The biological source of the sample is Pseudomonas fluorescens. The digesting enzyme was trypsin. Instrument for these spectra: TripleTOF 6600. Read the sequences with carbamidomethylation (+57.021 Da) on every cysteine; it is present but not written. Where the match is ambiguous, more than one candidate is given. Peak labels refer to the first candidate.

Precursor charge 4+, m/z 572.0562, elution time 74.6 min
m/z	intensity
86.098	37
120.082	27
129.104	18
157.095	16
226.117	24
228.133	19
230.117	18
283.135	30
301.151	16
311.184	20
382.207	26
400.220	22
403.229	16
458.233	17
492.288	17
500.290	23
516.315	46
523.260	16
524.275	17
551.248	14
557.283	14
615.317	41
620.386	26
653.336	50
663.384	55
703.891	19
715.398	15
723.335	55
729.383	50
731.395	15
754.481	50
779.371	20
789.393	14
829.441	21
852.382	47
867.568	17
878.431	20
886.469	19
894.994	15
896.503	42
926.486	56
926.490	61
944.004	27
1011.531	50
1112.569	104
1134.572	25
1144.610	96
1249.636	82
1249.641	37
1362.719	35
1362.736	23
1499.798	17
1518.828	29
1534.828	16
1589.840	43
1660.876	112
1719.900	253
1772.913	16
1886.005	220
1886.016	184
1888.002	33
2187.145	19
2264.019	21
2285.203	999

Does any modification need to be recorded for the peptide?
Modifications to report: none.

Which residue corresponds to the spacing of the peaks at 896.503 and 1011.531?
The difference is 115.028, which corresponds to aspartate (D), residue mass 115.027.

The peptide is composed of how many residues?
It contains 22 residues.

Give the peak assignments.
492.288 -> y4 | 620.386 -> y5 +K | 896.503 -> y7 +FE | 1011.531 -> y8 +D | 1112.569 -> y9 +T | 1249.636 -> y10 +H | 1362.719 -> y11 +I | 731.395 -> y12++ +V | 1518.828 -> y13 +G | 1589.840 -> y14 +A | 1660.876 -> y15 +A | 1886.005 -> y17 +PQ | 729.383 -> y21+++ | 157.095 -> b2 +VG | 228.133 -> b3 +A | 400.220 -> b5 +TA | 886.469 -> y16-NH3++ | 382.207 -> b5-H2O | 129.104 -> a2 | 2285.203 -> precursor | 301.151 -> internal-GATA | 86.098 -> immonium L/I | 120.082 -> immonium F

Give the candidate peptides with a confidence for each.
VGATAPQAAGVIHTDFEKGFIR - 0.99

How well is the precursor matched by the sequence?
m/z calculated: 572.0564. Resulting error: -0.3 ppm.